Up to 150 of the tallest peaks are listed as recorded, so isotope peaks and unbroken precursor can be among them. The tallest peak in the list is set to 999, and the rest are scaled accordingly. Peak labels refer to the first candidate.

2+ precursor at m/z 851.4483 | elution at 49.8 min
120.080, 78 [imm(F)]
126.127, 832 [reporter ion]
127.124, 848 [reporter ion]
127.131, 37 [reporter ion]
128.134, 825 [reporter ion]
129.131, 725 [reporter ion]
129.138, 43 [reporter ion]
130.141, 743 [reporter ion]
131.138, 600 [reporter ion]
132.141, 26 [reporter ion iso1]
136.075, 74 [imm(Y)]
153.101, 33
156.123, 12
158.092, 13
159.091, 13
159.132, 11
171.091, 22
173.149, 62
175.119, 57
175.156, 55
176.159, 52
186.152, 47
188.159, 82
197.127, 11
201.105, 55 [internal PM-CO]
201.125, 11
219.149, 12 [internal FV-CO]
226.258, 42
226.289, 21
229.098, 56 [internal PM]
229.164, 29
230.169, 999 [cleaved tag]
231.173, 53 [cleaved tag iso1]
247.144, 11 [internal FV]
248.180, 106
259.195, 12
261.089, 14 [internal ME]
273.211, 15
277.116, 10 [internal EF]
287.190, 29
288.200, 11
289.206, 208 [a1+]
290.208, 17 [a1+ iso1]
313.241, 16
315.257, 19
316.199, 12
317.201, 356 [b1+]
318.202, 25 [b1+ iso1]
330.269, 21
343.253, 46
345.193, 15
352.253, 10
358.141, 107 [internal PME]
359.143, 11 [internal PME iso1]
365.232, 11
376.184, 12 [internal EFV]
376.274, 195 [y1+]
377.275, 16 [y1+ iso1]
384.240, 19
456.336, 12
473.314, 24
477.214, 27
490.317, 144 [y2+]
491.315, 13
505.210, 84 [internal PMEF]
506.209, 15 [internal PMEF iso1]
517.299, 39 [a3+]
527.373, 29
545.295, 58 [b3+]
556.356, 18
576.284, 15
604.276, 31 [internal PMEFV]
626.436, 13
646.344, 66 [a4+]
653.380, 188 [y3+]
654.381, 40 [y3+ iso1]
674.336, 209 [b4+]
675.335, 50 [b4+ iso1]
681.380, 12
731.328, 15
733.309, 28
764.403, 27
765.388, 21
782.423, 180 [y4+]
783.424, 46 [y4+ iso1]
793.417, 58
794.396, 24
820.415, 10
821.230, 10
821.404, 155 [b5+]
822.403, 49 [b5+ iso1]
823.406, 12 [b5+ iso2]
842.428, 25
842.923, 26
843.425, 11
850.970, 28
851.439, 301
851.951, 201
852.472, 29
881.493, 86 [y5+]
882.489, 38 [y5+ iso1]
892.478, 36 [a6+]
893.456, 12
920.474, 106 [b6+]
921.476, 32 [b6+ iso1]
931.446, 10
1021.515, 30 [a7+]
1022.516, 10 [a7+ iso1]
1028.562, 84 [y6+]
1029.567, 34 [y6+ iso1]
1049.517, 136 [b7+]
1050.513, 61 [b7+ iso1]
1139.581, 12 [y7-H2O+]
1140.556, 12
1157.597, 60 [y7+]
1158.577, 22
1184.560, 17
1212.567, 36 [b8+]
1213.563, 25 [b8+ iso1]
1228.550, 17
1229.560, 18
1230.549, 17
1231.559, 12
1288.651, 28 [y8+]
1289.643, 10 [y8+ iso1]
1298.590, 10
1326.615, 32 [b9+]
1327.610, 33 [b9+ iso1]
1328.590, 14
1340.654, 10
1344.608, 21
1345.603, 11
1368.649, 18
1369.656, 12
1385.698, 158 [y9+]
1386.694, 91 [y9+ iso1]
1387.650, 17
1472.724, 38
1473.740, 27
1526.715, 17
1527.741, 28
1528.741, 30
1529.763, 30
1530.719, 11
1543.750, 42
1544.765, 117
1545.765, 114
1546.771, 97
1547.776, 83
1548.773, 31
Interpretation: [TMT6plex]-SPMEFVEYNK[TMT6plex]
Confidence: 99%
Modifications: a TMT 6/10/11-plex tag on the N-terminus and a TMT 6/10/11-plex tag on K10
Cleavages seen: 9 of 9
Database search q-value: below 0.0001
Neutral mass: 1700.882 Da

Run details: Taxonomy: Homo sapiens. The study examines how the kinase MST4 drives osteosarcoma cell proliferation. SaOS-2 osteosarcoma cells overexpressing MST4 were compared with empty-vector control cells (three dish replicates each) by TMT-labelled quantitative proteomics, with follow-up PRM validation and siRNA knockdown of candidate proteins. Sample details: strain: SaOS-2; material: osteosarcoma cells; tmt mix: MST4 overexpression and empty vector control, three replicates each. enzyme=trypsin. How were the spectra acquired? On Orbitrap Fusion, using HCD.